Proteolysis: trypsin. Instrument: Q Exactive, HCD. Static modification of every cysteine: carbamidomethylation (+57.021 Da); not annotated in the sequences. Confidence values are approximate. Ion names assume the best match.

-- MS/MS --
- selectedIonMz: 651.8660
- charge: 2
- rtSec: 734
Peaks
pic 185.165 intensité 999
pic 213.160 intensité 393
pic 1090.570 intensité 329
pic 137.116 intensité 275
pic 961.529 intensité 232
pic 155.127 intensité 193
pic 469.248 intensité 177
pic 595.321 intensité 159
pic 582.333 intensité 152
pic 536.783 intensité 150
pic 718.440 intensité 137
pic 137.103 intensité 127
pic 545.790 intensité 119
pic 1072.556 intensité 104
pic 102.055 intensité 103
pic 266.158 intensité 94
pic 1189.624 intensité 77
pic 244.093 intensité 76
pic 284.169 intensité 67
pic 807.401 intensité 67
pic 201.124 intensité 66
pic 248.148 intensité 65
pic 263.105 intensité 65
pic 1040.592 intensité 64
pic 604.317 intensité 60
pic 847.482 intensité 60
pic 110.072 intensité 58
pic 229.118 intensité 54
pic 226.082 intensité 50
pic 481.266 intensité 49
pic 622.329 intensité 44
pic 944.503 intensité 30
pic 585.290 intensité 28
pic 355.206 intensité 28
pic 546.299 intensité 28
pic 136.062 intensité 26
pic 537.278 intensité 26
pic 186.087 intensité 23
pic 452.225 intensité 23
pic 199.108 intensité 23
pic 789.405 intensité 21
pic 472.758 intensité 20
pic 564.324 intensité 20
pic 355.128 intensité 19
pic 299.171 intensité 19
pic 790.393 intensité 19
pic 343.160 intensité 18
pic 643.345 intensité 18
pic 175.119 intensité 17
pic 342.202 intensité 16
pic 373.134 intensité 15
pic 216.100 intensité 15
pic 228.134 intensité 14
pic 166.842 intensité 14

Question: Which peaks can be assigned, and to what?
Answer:
  155.127 y1
  284.169 y2
  355.206 y3
  469.248 y4
  582.333 y5
  718.440 y6
  847.482 y7
  961.529 y8
  481.266 y8(2+)
  1090.570 y9
  545.790 y9(2+)
  1189.624 y10
  595.321 y10(2+)
  213.160 b2
  342.202 b3
  585.290 b5
  137.116 y1-18
  266.158 y2-18
  452.225 y4-17
  564.324 y5-18
  944.503 y8-17
  472.758 y8-17(2+)
  1072.556 y9-18
  536.783 y9-18(2+)
  537.278 y9-17(2+)
  185.165 a2
  643.345 precursor-17(2+)
  186.087 int. NA
  201.124 int. VE-28
  226.082 int. EN-18
  228.134 int. IN
  229.118 int. VE
  244.093 int. EN
  299.171 int. INA
  343.160 int. VEN
  373.134 int. ENE
  102.055 imm(E)

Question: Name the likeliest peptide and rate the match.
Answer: IVENEK[Label:13C(6)15N(2)]INAEK[Label:13C(6)15N(2)]
Assignment confidence: 99%

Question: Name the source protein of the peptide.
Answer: Protein dpy-30 homolog (DPY30, Q9C005), residues 30 to 40.

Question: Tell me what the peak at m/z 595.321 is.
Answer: The ion observed at m/z 595.321 is y10(2+). It represents the last 10 residues (VENEKINAEK), charge 2+.

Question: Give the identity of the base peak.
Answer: That's a2 at m/z 185.165, in other words the first 2 residues (IV), charge 1+, minus CO.

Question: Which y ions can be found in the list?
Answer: y1, y2, y3, y4, y5, y6, y7, y8, y9 and y10.